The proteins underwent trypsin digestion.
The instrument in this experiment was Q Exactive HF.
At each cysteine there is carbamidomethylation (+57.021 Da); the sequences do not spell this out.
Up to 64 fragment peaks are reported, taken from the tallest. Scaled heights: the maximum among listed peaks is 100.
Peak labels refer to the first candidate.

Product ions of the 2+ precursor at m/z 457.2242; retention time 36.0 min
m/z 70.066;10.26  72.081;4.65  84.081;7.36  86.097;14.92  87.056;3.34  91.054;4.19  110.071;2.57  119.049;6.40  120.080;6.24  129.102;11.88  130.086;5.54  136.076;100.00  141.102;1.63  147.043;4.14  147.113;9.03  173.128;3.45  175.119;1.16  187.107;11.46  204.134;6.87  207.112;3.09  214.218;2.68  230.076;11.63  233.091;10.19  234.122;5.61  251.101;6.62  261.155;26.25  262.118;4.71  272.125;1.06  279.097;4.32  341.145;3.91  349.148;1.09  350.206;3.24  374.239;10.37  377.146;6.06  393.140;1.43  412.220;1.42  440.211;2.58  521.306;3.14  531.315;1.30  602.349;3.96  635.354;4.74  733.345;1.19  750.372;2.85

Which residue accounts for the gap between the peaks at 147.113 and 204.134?
The peaks are 57.021 apart, matching glycine (G) with residue mass 57.021.

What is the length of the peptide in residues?
It has 8 residues.

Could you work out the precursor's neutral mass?
The expression (m/z − 1.00728) × 2 evaluates to 912.434 Da.

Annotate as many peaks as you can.
mz,ion
147.113,y1 +K
204.134,y2 +G
261.155,y3 +G
374.239,y4 +I
521.306,y5 +F
635.354,y6 +N
750.372,y7 +D
279.097,b2 +YD
393.140,b3 +N
129.102,y1-18
130.086,y1-17
187.107,y2-17
733.345,y7-17
251.101,a2
230.076,int(DN)
234.122,int(NF-28)
262.118,int(NF)
377.146,int(DNF)
84.081,imm K-17
86.097,imm L/I
87.056,imm N
120.080,imm F
136.076,imm Y

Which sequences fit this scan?
YDNFIGGK
Confidence: 0.99

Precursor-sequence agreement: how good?
From the calculated m/z, 457.2243, an error of -0.3 ppm follows.

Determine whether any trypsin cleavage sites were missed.
The peptide contains none.